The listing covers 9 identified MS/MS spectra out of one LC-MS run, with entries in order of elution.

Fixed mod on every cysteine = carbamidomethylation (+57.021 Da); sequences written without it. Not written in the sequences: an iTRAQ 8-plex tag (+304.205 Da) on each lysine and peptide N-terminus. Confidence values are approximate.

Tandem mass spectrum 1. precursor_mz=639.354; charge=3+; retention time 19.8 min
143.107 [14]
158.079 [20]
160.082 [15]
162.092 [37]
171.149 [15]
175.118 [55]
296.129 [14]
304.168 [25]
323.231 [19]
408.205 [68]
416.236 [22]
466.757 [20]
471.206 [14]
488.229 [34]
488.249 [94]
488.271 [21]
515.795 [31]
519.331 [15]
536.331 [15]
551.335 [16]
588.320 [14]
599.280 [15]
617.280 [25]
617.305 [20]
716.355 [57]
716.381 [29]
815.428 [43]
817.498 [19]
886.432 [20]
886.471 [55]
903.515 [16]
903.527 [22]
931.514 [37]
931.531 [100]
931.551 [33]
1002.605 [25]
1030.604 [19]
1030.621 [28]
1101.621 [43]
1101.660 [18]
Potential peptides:
1. RVGAENVAVVEPSER, 0.99
Bonds covered: 8 of 14
Peak annotations:
175.118,y1+
488.249,y4+
515.795,b7++
599.280,y5-H2O+
617.280,y5+
716.355,y6+
815.428,y7+
817.498,b5+
886.471,y8+
931.531,b6+
1002.605,a7+
1030.604,b7+
1101.621,b8+

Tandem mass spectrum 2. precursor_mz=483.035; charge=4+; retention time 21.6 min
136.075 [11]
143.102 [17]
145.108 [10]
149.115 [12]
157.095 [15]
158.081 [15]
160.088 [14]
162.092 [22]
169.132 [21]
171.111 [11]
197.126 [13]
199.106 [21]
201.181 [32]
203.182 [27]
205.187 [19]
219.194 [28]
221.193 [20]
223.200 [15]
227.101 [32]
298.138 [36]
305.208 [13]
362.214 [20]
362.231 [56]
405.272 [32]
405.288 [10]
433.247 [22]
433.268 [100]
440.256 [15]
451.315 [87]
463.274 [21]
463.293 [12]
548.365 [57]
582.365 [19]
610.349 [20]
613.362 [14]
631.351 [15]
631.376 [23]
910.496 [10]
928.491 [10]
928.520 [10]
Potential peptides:
1. GAPTPEAVAPVSPK, 0.90
Bonds covered: 5 of 13
Peak annotations:
169.132,int(PV-CO)
171.111,int(AV)
197.126,int(PV)
199.106,int(PT)
227.101,int(PE)
298.138,int(PEA)
305.208,tag ion
362.231,b1+
405.272,a2+
433.268,b2+
451.315,y1+
548.365,y2+
613.362,b4-H2O+
910.496,b7-H2O+
928.491,b7+

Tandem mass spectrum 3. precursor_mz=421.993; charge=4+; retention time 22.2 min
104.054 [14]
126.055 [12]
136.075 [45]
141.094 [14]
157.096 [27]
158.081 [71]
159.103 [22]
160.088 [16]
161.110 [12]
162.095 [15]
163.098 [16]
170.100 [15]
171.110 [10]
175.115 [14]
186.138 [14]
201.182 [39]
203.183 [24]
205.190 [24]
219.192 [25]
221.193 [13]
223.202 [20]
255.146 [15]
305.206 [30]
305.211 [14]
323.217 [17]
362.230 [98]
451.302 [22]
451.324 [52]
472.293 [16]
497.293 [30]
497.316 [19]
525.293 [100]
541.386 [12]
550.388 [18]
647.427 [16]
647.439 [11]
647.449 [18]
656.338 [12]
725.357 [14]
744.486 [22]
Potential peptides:
1. GYMSTPPPVK, 0.99
Bonds covered: 7 of 9
Peak annotations:
104.054,imm(M)
136.075,imm(Y)
305.211,tag ion
362.230,b1+
451.324,y1+
497.293,a2+
525.293,b2+
550.388,y2+
647.439,y3+
656.338,b3+
725.357,b4-H2O+
744.486,y4+

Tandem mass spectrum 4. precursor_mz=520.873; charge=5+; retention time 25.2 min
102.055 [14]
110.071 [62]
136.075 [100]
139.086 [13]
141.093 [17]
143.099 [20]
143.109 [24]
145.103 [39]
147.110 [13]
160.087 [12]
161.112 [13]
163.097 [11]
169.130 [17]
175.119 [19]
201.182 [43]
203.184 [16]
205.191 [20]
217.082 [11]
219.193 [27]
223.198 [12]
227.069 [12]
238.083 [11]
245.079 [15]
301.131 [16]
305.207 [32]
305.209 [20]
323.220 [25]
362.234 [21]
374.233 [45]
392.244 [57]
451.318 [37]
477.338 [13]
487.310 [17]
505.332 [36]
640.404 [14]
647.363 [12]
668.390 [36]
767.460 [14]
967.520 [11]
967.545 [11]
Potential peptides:
1. SLYVAEYHSEPVEDEKP, 0.90
Bonds covered: 5 of 16
Peak annotations:
102.055,imm(E)
110.071,imm(H)
136.075,imm(Y)
392.244,b1+
477.338,a2+
487.310,b2-H2O+
505.332,b2+
640.404,a3+
668.390,b3+
767.460,b4+
967.545,b6+

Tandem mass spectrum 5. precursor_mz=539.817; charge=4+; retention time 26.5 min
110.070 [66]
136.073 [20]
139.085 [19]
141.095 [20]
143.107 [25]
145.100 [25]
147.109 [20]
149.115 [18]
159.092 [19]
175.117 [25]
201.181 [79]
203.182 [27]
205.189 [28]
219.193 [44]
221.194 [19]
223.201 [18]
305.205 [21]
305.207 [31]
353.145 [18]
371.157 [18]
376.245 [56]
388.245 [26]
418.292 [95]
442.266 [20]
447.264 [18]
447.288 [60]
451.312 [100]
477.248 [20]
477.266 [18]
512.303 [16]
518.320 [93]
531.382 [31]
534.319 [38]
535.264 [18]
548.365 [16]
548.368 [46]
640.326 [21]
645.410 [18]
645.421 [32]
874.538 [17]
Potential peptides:
1. LLSQQPGSEVPAPPK, 0.90
Bonds covered: 6 of 14
Peak annotations:
371.157,int(PGSE)
418.292,b1+
451.312,y1+
512.303,y7-H2O++
531.382,b2+
548.368,y2+
645.421,y3+
874.538,b5+

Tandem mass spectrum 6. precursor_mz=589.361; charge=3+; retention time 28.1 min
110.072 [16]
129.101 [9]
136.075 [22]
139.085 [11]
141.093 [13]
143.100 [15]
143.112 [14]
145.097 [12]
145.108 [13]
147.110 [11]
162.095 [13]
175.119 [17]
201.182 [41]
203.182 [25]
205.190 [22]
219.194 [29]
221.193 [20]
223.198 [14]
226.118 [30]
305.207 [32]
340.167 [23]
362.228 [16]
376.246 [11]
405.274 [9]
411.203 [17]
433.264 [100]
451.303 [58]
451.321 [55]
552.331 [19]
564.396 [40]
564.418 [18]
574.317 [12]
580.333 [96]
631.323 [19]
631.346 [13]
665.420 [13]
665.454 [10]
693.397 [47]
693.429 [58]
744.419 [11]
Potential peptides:
1. QFLPQNAVLK, 0.99
Bonds covered: 5 of 9
Peak annotations:
305.207,tag ion
405.274,a1+
433.264,b1+
451.321,y1+
552.331,a2+
564.396,y2+
580.333,b2+
665.420,a3+
693.429,b3+

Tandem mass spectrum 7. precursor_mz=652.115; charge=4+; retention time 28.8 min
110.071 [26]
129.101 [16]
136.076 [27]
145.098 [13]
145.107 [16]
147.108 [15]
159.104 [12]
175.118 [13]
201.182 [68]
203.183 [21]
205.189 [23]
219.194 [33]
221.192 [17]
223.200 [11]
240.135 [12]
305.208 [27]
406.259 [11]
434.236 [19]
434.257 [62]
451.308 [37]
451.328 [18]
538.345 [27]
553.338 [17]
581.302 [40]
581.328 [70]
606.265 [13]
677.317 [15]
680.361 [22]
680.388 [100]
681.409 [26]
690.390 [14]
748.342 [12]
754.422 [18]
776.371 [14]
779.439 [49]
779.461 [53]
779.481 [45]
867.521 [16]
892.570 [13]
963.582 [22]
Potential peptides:
1. EFVVIAPAANHDAVLSESK, 0.90
Bonds covered: 8 of 18
Peak annotations:
110.071,imm(H)
240.135,int(APA)
406.259,a1+
434.257,b1+
538.345,y2+
553.338,a2+
581.328,b2+
606.265,int(PAANHD)
680.388,b3+
754.422,y4+
779.461,b4+
867.521,y5+
963.582,b6+

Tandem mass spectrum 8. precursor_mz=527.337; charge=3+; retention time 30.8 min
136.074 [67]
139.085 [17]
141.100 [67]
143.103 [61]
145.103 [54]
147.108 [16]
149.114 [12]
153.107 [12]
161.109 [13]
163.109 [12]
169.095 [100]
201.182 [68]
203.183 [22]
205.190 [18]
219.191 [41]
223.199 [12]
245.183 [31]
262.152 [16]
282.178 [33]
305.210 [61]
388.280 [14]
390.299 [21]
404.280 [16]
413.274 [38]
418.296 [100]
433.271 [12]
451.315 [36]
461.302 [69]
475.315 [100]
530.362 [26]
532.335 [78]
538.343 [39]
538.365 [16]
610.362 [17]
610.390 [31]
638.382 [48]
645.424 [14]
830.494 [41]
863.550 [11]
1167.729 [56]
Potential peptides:
1. LNLQGLVSK, 0.99
Bonds covered: 6 of 8
Peak annotations:
305.210,tag ion
390.299,a1+
418.296,b1+
451.315,y1+
532.335,b2+
538.343,y2+
645.424,b3+
830.494,b5+

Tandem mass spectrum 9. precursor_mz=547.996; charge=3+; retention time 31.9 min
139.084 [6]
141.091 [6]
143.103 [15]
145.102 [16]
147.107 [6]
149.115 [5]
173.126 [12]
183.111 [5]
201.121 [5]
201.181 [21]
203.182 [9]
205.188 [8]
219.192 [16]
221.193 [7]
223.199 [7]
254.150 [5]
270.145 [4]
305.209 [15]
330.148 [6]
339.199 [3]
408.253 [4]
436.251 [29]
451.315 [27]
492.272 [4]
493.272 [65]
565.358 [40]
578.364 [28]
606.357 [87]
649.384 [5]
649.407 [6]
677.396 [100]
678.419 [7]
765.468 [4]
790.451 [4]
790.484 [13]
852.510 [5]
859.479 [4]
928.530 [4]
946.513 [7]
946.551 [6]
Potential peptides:
1. MGLALSSLNK, 0.99
Bonds covered: 8 of 9
Peak annotations:
173.126,int(LS-CO)
183.111,int(LS-H2O)
201.121,int(LS)
305.209,tag ion
408.253,a1+
436.251,b1+
451.315,y1+
493.272,b2+
565.358,y2+
578.364,a3+
606.357,b3+
677.396,b4+
765.468,y4+
790.484,b5+
852.510,y5+

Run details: Sample species: Felis catus. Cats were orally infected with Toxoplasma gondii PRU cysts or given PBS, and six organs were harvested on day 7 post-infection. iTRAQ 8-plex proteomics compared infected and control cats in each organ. Conditions of this sample: time: 7 days post-infection. The proteins were cleaved with trypsin. What were the spectra measured on? TripleTOF 5600.